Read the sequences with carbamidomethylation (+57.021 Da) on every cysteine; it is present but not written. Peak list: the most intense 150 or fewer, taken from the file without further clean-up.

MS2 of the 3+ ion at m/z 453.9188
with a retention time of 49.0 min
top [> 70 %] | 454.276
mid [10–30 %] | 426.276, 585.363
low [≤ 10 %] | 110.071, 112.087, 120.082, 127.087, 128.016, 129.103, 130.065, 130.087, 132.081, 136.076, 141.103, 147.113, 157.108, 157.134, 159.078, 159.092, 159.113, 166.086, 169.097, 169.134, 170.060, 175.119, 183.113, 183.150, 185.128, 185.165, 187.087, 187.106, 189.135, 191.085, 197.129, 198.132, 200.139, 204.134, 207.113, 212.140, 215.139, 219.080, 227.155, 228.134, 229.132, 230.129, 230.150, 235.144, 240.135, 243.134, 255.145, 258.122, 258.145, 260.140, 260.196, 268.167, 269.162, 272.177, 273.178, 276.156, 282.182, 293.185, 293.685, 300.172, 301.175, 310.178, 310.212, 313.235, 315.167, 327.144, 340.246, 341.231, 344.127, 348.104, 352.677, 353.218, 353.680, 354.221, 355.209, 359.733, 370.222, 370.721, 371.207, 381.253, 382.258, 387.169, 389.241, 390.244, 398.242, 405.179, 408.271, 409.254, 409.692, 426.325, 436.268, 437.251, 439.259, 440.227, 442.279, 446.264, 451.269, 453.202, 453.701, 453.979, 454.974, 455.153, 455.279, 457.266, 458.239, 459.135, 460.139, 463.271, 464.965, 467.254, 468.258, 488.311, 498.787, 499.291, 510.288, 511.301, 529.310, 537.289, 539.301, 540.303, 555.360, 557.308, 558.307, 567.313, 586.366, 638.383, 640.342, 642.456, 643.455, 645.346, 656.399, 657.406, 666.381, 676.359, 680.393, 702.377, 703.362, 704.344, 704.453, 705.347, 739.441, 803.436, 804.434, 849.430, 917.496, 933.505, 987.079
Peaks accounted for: [(129.10, "y1-H2O"), (130.09, "y1-NH3"), (147.11, "y1"), (159.09, "imm W"), (258.15, "y2-H2O"), (268.17, "int APV"), (272.18, "a2"), (273.18, "a2 iso1"), (276.16, "y2"), (293.19, "y5^2"), (293.69, "y5^2 iso1"), (300.17, "b2"), (301.18, "b2 iso1"), (310.21, "int PVL"), (371.21, "b3"), (381.25, "int APVL"), (389.24, "y3"), (390.24, "y3 iso1"), (405.18, "int ASVM[Oxidation]"), (439.26, "int PVLE"), (440.23, "b4-H2O"), (458.24, "b4"), (488.31, "y4"), (539.30, "b5-H2O"), (540.30, "b5-H2O iso1"), (557.31, "b5"), (558.31, "b5 iso1"), (585.36, "y5"), (586.37, "y5 iso1"), (638.38, "y6-H2O"), (656.40, "y6"), (657.41, "y6 iso1"), (704.34, "b6"), (739.44, "y7-CH4SO"), (803.44, "y7"), (804.43, "y7 iso1")]
Top hit: LWASVM[Oxidation]APVLEK
Confidence: 0.99
Calculated monoisotopic mass: 1358.7268 Da; Explained intensity: 29%; Backbone bonds with an ion: 10 of 11; Order not fixed by the main ion series: L1-W2

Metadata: The sample derives from Homo sapiens. Proteins were proteolysed with trypsin. Tandem mass spectra were obtained by HCD.